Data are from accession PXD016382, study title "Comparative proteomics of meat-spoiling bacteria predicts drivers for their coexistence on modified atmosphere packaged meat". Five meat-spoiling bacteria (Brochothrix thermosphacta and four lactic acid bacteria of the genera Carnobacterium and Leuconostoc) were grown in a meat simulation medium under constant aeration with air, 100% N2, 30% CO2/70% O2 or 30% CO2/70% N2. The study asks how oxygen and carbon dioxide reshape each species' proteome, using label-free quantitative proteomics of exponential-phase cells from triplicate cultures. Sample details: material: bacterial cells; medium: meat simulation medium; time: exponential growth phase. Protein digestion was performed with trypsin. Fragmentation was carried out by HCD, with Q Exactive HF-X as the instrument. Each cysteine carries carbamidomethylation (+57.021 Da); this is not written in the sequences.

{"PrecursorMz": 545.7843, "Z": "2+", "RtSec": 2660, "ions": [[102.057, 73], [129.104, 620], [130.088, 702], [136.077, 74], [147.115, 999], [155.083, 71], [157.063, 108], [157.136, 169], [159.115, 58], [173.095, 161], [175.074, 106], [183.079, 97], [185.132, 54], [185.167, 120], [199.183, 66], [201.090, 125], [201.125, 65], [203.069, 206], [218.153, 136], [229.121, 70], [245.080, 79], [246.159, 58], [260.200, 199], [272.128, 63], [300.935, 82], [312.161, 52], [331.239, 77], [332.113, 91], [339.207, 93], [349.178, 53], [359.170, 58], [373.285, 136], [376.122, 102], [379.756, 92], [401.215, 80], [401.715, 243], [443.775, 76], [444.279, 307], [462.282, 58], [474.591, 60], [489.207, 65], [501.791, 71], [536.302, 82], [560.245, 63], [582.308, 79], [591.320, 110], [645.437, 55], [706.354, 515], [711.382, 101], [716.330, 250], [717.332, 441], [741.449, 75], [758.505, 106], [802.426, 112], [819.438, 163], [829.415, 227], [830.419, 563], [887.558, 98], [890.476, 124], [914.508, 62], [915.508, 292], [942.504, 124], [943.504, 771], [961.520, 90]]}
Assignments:
  147.12 y1
  943.50 y9-H2O
  130.09 y1-NH3
  129.10 y1-H2O
  706.35 y6
  157.14 int. AI-CO
  819.44 y7
  173.10 a2
  218.15 y2
  201.09 b2
  890.48 y8
  591.32 y5
  376.12 int. DEM
  183.08 b2-H2O
  961.52 y9
  401.22 y7-H2O(2+)
  245.08 int. DE
  331.24 y3
  102.06 a1
  229.12 int. ID
  201.13 y2-NH3
  489.21 int. IDEM
  272.13 b3
  462.28 y4
  185.13 int. AI
Shortlist:
#1 EAAIDEMIAK, 99%
Mods: none
Formula: C46H79N11O17S
Calculated mass: 1089.5376 Da
Matched intensity: 52%
Bond coverage: 9 of 9
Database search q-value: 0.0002
Protein: Fructose-specific PTS transporter subunit EIIC (RAK27_05935, A0AAW9K4L0)
Location: 22-31
Taxon: Carnobacterium maltaromaticum
Measured neutral mass: 1089.554 Da
Likely co-fragmented peptide: SDEIRDLLK, 2+, precursor 544.81. Ions: b2 203.07, y2 260.20, b3 332.11, y3 373.29, b6 716.33, b7 829.42, b8 942.50